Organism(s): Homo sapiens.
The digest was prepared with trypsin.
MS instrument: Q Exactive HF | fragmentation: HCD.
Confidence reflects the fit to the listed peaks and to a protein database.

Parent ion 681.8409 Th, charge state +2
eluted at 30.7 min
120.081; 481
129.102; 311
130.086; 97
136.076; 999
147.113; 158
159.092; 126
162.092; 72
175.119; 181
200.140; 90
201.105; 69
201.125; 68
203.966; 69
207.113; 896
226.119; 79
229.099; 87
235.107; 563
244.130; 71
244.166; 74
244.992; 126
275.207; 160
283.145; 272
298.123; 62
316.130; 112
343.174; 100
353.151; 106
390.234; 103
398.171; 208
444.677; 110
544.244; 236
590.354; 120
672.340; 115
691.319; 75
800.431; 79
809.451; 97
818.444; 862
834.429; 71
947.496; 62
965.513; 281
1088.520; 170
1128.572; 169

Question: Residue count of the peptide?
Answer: 11 residues long.

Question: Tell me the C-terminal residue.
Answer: Lysine (K)

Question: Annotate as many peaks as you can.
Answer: 120.081 = imm F | 129.102 = y1-H2O | 130.086 = y1-NH3 | 136.076 = imm Y | 147.113 = y1 | 201.105 = internal PM-CO | 201.125 = internal SI | 207.113 = a2 | 229.099 = internal PM | 235.107 = b2 | 244.130 = internal DK | 275.207 = y2 | 298.123 = internal PMS-H2O | 316.130 = internal PMS | 390.234 = y3 | 398.171 = b3 | 544.244 = internal PMSID | 590.354 = y5 | 672.340 = internal PMSIDK | 800.431 = y7-H2O | 818.444 = y7 | 947.496 = y8-H2O | 965.513 = y8 | 1128.572 = y9

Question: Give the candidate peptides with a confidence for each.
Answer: SFYFPMSIDKK, 0.99

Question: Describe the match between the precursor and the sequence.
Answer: Computed m/z 681.8418, giving -1.3 ppm error.

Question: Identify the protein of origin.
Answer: Coagulation factor XIII B chain (F13B, P05160), residues 44 to 54.

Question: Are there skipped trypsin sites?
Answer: Missed after K10; count 1.

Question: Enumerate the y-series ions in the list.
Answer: y1, y2, y3, y5, y7, y8 and y9.